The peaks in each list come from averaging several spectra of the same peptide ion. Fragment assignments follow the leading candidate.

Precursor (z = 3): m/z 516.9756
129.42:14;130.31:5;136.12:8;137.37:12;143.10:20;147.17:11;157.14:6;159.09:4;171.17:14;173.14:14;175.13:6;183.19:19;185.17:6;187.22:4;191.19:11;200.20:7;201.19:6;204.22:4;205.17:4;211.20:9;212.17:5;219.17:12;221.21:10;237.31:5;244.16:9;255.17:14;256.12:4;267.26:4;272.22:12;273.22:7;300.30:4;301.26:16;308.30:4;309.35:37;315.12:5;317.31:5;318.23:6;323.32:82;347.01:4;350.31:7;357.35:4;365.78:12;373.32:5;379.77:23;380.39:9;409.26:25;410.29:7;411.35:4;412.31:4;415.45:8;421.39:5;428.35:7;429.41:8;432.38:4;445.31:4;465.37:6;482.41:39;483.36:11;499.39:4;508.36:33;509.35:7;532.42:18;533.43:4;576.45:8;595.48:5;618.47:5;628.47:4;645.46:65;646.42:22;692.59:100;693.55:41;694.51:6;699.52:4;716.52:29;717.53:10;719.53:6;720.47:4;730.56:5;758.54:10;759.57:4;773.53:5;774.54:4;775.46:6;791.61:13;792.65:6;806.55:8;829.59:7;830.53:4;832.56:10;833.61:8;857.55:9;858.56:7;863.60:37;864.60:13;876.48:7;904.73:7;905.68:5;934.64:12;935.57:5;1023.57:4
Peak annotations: 175.13 -> y1; 272.22 -> y2; 482.41 -> y4; 595.48 -> y5; 692.59 -> y6; 347.01 -> y6²⁺; 791.61 -> y7; 904.73 -> y8; 409.26 -> b3; 508.36 -> b4; 645.46 -> b5; 323.32 -> b5²⁺; 758.54 -> b6; 379.77 -> b6²⁺; 857.55 -> b7; 429.41 -> b7²⁺; 410.29 -> b3 M+1; 483.36 -> y4 M+1; 509.35 -> b4 M+1; 646.42 -> b5 M+1; 693.55 -> y6 M+1; 759.57 -> b6 M+1; 792.65 -> y7 M+1; 905.68 -> y8 M+1
Possible identities:
1. RHDVHLVPLPLPR - 0.99
Modifications: none
Chemical formula: C71H117N23O16
Residues the ladder does not order: R1-D3, P10-L11

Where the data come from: The sample analysed here came from Zea mays. Note that fragmentation was by HCD. Fragment m/z values are accurate only to about 0.5.